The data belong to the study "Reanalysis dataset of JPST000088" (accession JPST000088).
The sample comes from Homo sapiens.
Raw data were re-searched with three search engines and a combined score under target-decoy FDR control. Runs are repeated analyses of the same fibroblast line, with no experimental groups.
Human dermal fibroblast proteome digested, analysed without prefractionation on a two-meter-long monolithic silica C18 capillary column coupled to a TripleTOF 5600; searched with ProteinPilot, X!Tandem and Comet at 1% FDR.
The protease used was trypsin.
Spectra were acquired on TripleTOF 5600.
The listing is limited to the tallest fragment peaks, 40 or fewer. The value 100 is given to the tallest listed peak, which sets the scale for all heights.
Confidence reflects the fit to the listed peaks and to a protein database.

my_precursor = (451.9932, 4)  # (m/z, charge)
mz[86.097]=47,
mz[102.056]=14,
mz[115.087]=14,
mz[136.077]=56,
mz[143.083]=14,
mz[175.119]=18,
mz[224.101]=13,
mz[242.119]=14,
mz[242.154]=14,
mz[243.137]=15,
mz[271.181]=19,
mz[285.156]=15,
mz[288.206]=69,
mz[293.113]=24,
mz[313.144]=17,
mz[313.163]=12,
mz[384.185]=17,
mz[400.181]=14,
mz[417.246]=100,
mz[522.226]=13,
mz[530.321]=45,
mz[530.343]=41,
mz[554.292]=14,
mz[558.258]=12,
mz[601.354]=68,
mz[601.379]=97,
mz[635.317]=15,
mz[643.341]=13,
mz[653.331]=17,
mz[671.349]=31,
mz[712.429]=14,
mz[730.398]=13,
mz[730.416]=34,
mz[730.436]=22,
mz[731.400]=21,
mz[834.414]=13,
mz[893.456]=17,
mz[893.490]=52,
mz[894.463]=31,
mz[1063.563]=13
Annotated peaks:
y1 +R: 175.119
y2 +L: 288.206
y3 +E: 417.246
y4 +L: 530.321
y6 +EA: 730.416
y7 +Y: 893.456
y9 +GI: 1063.563
b2 +AA: 143.083
b3 +V: 242.154
b7: 554.292
y2-NH3: 271.181
y12-NH3++: 653.331
b11-H2O: 894.463
a2: 115.087
internal YE: 293.113
internal PSGAS: 400.181
Imm-L/I: 86.097
Imm-E: 102.056
Imm-Y: 136.077
Suggested sequence: AAVPSGASTGIYEALELR
Reliability: secure
Could also be: none
PTMs: none | Formula: C79H129N21O27 | Precursor mass error: +3.9 ppm | Explained intensity: 52% | Bonds covered: 10 of 17 | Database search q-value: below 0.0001 | Precursor neutral mass: 1803.944 Da | Order not fixed by the main ion series: P4-A7, S8-T9, G10-I11, E13-A14